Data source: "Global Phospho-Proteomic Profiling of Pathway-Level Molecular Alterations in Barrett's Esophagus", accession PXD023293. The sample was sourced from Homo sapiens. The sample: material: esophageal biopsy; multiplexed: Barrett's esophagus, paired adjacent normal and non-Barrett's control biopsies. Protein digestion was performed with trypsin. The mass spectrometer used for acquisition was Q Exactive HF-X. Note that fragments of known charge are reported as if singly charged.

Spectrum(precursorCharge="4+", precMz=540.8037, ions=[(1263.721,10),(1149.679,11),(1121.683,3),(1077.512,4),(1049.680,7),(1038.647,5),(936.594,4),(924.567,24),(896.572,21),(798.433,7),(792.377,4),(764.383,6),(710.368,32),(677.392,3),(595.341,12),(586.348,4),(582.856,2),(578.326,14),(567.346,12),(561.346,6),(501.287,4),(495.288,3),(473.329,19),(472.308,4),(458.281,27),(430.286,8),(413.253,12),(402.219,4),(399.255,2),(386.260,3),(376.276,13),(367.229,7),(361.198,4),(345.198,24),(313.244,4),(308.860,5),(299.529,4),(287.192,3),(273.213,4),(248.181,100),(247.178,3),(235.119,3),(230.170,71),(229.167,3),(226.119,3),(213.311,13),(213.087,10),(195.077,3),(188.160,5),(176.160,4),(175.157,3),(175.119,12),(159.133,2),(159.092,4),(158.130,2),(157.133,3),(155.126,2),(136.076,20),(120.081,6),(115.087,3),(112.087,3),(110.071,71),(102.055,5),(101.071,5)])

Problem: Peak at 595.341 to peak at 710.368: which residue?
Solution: A gap of 115.027 fits aspartate (D), residue mass 115.027.

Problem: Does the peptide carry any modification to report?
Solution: Yes. The peptide carries the following: a TMT 6/10/11-plex tag on the N-terminus and a TMT 6/10/11-plex tag on K15.

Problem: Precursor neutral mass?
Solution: The m/z less the proton mass (1.00728), all multiplied by 4, is 2159.186 Da.

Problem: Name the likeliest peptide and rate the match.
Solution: (+229.16)-DLHDANTDLIGRHPK(+229.16) [0.99]

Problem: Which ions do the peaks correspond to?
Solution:
110.071  immonium H
112.087  immonium R-NH3
230.170  tag ion
345.198  b1
376.276  y1
430.286  a2
458.281  b2
473.329  y2
567.346  a3
582.856  y8++
595.341  b3
710.368  b4
936.594  y6
1049.680  y7

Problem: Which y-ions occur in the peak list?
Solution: y1, y2, y6, y7 and y8.